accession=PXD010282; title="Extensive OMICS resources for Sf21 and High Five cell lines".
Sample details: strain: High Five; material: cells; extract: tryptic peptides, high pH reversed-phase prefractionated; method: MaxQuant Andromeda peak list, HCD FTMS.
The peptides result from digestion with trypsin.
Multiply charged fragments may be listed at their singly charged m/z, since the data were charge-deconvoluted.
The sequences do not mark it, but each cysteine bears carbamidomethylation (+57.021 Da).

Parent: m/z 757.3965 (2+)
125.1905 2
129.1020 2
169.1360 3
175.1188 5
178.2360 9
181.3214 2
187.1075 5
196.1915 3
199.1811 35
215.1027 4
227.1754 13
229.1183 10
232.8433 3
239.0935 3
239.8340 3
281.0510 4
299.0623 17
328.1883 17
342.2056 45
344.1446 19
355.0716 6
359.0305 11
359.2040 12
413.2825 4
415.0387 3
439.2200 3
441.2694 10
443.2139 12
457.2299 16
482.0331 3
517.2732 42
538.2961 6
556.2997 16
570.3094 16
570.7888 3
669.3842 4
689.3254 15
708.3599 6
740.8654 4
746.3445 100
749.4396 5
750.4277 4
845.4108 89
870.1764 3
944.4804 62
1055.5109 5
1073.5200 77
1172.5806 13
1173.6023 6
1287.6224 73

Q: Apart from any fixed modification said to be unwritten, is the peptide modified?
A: None to report.

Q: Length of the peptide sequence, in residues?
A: The peptide has 15 residues.

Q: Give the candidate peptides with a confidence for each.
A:
* IIDVEVVGGDSAPSR (prob. 99%)

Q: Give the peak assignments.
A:
746.3445  y8
845.4108  y9
1073.5200  y11
1287.6224  y13
944.4804  y10
342.2056  b3
517.2732  y5
199.1811  a2
344.1446  int DVE
328.1883  int IDV
570.3094  b5
457.2299  int IDVE
689.3254  y7
1172.5806  y12
227.1754  b2
359.2040  y3
443.2139  int DVEV
229.1183  int ID
441.2694  b4
175.1188  y1
187.1075  int DV-CO
1055.5109  y11-H2O
215.1027  int DV
750.4277  b7-H2O
669.3842  b6

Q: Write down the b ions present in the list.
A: b2, b3, b4, b5 and b6.

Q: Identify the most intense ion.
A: What appears at m/z 746.3445 is y8, namely the last 8 residues (GGDSAPSR), charge 1+.

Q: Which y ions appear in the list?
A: y1, y3, y5, y7, y8, y9, y10, y11, y12 and y13.